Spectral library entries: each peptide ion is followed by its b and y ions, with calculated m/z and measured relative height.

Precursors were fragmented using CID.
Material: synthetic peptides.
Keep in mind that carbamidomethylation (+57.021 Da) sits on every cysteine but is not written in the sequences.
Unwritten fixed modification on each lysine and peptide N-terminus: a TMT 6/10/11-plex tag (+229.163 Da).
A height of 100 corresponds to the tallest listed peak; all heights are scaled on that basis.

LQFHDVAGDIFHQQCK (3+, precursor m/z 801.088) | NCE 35
BEGIN PEAKS
268.657 [1] <y2(2+)>
343.254 [6] <b1>
376.276 [11] <y1>
378.224 [3] <b4(2+)>
396.715 [1] <y4(2+)>
435.737 [16] <b5(2+)>
465.245 [31] <y5(2+)>
471.313 [12] <b2>
485.271 [17] <b6(2+)>
520.790 [15] <b7(2+)>
536.306 [27] <y2>
538.779 [13] <y6(2+)>
549.301 [4] <b8(2+)>
595.321 [18] <y7(2+)>
606.814 [100] <b9(2+)>
618.381 [10] <b3>
652.835 [3] <y8(2+)>
663.356 [31] <b10(2+)>
664.365 [54] <y3>
681.345 [10] <y9(2+)>
716.864 [10] <y10(2+)>
736.890 [16] <b11(2+)>
755.440 [9] <b4>
766.398 [37] <y11(2+)>
792.424 [35] <y4>
805.420 [6] <b12(2+)>
823.912 [7] <y12(2+)>
869.449 [39] <b13(2+)>
870.467 [44] <b5>
892.441 [9] <y13(2+)>
929.482 [31] <y5>
933.478 [17] <b14(2+)>
965.975 [5] <y14(2+)>
969.536 [9] <b6>
1013.494 [6] <b15(2+)>
1030.005 [4] <y15(2+)>
1040.573 [9] <b7>
1076.551 [16] <y6>
1097.594 [3] <b8>
1189.635 [3] <y7>
1212.621 [26] <b9>
1325.705 [11] <b10>
1361.683 [3] <y9>
1432.720 [2] <y10>
1472.774 [14] <b11>
END PEAKS

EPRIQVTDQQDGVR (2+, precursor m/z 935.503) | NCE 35
BEGIN PEAKS
331.209 [28] <y3>
359.213 [4] <b1>
446.236 [1] <y4>
584.830 [3] <b8(2+)>
612.367 [2] <b3>
702.353 [49] <y6>
756.400 [100] <y13(2+)>
770.402 [6] <b11(2+)>
798.913 [3] <b12(2+)>
817.380 [2] <y7>
848.447 [5] <b13(2+)>
853.509 [1] <b5>
918.428 [9] <y8>
1017.496 [1] <y9>
1053.625 [1] <b7>
1145.555 [1] <y10>
1168.652 [69] <b8>
1258.639 [4] <y11>
1296.711 [1] <b9>
1424.770 [2] <b10>
1511.792 [2] <y13>
1539.797 [52] <b11>
1695.886 [5] <b13>
END PEAKS

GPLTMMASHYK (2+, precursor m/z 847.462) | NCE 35
BEGIN PEAKS
287.192 [16] <b1>
376.276 [69] <y1>
384.244 [4] <b2>
417.737 [3] <y5(2+)>
483.257 [3] <y6(2+)>
497.328 [29] <b3>
539.339 [100] <y2>
548.778 [1] <y7(2+)>
578.296 [5] <b9(2+)>
598.376 [44] <b4>
599.302 [13] <y8(2+)>
655.844 [1] <y9(2+)>
659.828 [7] <b10(2+)>
676.398 [60] <y3>
704.370 [37] <y10(2+)>
729.417 [66] <b5>
763.430 [73] <y4>
834.467 [46] <y5>
860.457 [47] <b6>
931.494 [70] <b7>
965.508 [63] <y6>
1018.526 [63] <b8>
1096.548 [47] <y7>
1155.585 [48] <b9>
1197.596 [34] <y8>
1310.680 [4] <y9>
1318.649 [33] <b10>
1407.733 [24] <y10>
END PEAKS

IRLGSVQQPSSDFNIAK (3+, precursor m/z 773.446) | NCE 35
BEGIN PEAKS
376.276 [30] <y1>
447.313 [52] <y2>
492.314 [13] <b7(2+)>
555.803 [4] <y8(2+)>
556.343 [57] <b8(2+)>
560.397 [22] <y3>
604.869 [22] <b9(2+)>
612.439 [9] <b3>
648.385 [17] <b10(2+)>
668.359 [4] <y10(2+)>
674.440 [22] <y4>
691.901 [13] <b11(2+)>
732.388 [17] <y11(2+)>
749.415 [100] <b12(2+)>
756.493 [13] <b5>
821.508 [30] <y5>
822.949 [35] <b13(2+)>
855.561 [9] <b6>
879.970 [65] <b14(2+)>
936.535 [43] <y6>
972.031 [13] <b16(2+)>
983.620 [17] <b7>
988.542 [9] <y16(2+)>
1023.567 [9] <y7>
1110.599 [9] <y8>
1111.678 [30] <b8>
1207.652 [30] <y9>
1208.731 [13] <b9>
END PEAKS

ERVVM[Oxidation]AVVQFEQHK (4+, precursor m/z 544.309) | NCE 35
BEGIN PEAKS
257.171 [28] <y2(2+)>
258.161 [3] <b2(2+)>
321.200 [6] <y3(2+)>
359.213 [3] <b1>
376.276 [72] <y1>
385.722 [6] <y4(2+)>
430.747 [3] <b5(2+)>
459.256 [9] <y5(2+)>
466.265 [6] <b6(2+)>
487.929 [6] <y10(3+)>
513.335 [66] <y2>
515.314 [34] <b2>
523.285 [16] <y6(2+)>
565.334 [38] <b8(2+)>
572.819 [6] <y7(2+)>
600.321 [34] <b13(3+)>
614.382 [3] <b3>
629.363 [100] <b9(2+)>
641.393 [19] <y3>
657.872 [6] <y9(2+)>
702.897 [50] <b10(2+)>
767.418 [88] <b11(2+)>
770.436 [3] <y4>
831.448 [41] <b12(2+)>
931.523 [3] <b6>
END PEAKS

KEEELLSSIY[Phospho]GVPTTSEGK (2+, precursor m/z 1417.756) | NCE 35
BEGIN PEAKS
433.297 [7] <y2>
562.340 [4] <y3>
587.428 [7] <b1>
649.372 [5] <y4>
716.471 [8] <b2>
750.419 [6] <y5>
817.897 [2] <y13(2+)>
845.513 [10] <b3>
851.467 [2] <y6>
865.955 [1] <b10(2+)>
894.465 [3] <b11(2+)>
930.982 [25] <y15(2+)>
943.999 [3] <b12(2+)>
948.520 [100] <y7>
974.556 [19] <b4>
1047.588 [5] <y8>
1060.024 [3] <y17(2+)>
1087.640 [20] <b5>
1104.610 [17] <y9>
1124.545 [2] <y18(2+)>
1200.724 [37] <b6>
1201.611 [12] <b17(2+)>
1230.122 [2] <b18(2+)>
1287.756 [15] <b7>
1347.640 [25] <y10>
1374.788 [7] <b8>
1460.724 [3] <y11>
1487.872 [10] <b9>
1547.756 [11] <y12>
1634.788 [16] <y13>
1730.902 [7] <b10>
1747.872 [5] <y14>
1787.923 [4] <b11>
1860.956 [6] <y15>
1886.992 [47] <b12>
END PEAKS

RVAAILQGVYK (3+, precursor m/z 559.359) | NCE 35
BEGIN PEAKS
270.173 [3] <y2(2+)>
278.692 [1] <b3(2+)>
314.211 [6] <b4(2+)>
370.753 [19] <b5(2+)>
376.276 [27] <y1>
386.271 [1] <b1>
412.247 [2] <y5(2+)>
427.295 [39] <b6(2+)>
468.789 [1] <y6(2+)>
485.340 [1] <b2>
491.324 [99] <b7(2+)>
519.835 [100] <b8(2+)>
539.339 [87] <y2>
569.369 [42] <b9(2+)>
627.414 [4] <b4>
638.407 [15] <y3>
650.901 [16] <b10(2+)>
695.429 [62] <y4>
740.498 [18] <b5>
823.488 [11] <y5>
853.582 [19] <b6>
936.572 [2] <y6>
981.641 [5] <b7>
1038.662 [7] <b8>
1137.731 [2] <b9>
END PEAKS

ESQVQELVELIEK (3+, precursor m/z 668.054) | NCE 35
BEGIN PEAKS
359.213 [3] <b1>
376.276 [47] <y1>
505.318 [100] <y2>
601.366 [3] <y8(2+)>
618.402 [33] <y3>
731.486 [7] <y4>
801.430 [2] <b5>
860.529 [5] <y5>
930.473 [3] <b6>
1043.557 [5] <b7>
1142.625 [3] <b8>
1271.668 [2] <b9>
END PEAKS